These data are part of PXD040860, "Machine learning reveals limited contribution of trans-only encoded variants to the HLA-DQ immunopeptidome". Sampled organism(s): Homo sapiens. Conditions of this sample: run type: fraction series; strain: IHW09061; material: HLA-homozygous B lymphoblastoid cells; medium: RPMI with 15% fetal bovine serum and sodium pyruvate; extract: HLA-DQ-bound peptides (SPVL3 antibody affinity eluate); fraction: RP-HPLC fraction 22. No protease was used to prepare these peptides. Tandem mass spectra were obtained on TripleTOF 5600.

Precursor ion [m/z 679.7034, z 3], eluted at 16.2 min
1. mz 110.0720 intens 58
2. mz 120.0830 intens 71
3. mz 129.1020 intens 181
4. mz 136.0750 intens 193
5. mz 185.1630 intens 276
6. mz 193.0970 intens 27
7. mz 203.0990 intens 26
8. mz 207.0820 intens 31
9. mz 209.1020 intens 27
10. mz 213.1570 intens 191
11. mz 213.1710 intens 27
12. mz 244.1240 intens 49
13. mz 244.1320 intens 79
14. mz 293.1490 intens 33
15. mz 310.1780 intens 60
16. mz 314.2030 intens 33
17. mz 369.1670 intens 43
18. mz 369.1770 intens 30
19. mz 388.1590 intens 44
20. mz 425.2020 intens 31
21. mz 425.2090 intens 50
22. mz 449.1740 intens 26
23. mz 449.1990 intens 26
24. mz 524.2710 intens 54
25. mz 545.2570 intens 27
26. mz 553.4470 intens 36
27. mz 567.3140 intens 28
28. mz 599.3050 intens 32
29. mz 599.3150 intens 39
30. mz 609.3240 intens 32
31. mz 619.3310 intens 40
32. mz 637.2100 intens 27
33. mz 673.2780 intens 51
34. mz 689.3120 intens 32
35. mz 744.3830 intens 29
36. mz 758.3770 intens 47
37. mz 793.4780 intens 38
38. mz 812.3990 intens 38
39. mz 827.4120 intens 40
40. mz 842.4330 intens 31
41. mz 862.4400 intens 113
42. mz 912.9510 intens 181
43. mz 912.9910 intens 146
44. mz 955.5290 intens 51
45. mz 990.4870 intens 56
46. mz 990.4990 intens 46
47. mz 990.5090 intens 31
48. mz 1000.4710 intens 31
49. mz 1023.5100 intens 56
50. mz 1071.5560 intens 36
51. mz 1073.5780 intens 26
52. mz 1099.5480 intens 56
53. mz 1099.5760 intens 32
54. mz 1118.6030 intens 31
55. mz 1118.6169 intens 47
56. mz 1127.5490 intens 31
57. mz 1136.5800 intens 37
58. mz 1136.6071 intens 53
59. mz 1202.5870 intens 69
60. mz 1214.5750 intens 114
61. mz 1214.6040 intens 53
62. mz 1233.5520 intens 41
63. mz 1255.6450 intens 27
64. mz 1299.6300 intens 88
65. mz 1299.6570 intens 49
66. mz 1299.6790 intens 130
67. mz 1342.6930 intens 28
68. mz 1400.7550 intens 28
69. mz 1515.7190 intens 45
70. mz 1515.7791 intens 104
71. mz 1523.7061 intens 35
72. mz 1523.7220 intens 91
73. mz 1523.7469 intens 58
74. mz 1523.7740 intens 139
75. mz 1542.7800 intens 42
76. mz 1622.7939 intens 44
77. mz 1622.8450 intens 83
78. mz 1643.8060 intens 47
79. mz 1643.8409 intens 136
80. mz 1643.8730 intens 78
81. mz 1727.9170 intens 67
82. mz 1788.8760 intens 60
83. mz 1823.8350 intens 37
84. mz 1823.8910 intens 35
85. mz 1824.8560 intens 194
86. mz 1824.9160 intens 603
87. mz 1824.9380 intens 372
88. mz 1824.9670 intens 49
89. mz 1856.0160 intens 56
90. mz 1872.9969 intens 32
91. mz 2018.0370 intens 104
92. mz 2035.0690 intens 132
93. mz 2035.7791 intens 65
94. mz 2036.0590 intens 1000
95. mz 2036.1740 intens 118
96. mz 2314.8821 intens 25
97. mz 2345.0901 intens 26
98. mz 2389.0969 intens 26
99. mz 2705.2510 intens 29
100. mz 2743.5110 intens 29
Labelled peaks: {"1824.92": "y15", "185.16": "a2", "136.08": "imm(Y)", "213.16": "b2", "912.95": "y15++", "862.44": "y14++", "1727.92": "b15", "310.18": "y2", "1523.75": "y12", "110.07": "imm(H)", "1856.02": "b16", "1023.51": "y8", "524.27": "y4", "1136.61": "y9", "425.21": "internal TVSH", "1299.66": "y10", "1622.79": "y13", "388.16": "internal SHY", "314.20": "b3", "293.15": "y2-NH3", "425.20": "y3", "1118.60": "y9-H2O"}
Top hit: VITTVSHYLDREVVDKY
ID confidence: almost certain
Modified residues: none | Theoretical neutral mass: 2036.0579 Da | Matched intensity: 30% | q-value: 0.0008 | Protein match: Desmocollin-3 (DSC3, Q14574) | Location: 303-319 | Protein's organism: Homo sapiens | Order not fixed by the main ion series: V1-I2, S6-H7, D10-V13